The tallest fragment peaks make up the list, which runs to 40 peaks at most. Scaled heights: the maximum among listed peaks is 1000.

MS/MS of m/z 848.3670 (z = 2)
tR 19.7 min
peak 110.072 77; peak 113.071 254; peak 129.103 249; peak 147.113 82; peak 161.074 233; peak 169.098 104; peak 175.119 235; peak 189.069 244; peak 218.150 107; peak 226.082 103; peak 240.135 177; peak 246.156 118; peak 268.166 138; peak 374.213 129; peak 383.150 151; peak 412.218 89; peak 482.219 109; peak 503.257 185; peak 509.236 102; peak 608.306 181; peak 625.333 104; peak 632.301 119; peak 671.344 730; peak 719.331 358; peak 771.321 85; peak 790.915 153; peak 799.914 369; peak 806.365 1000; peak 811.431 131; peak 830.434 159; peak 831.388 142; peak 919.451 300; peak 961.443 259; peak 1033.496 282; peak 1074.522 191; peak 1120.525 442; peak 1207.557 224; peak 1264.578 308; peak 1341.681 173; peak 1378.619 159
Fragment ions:
  806.365 y7
  1120.525 y10
  719.331 y6
  1264.578 y12
  919.451 y8
  1033.496 y9
  189.069 b2
  175.119 y1
  161.074 a2
  1207.557 y11
  503.257 y4
  1378.619 y13
  374.213 y3
  632.301 y5
  246.156 y2
Putative IDs:
1. GMENGSSNLSSEEQAR, probability 0.99
Modified residues: none
Elemental formula: C64H106N22O30S
Mass error: +1.7 ppm
Matched intensity: 50%
Bond coverage: 14 of 15
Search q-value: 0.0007
Peptide ends: one end was not made by the enzyme

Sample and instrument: Digestion enzyme: trypsin. These spectra were measured on Q Exactive.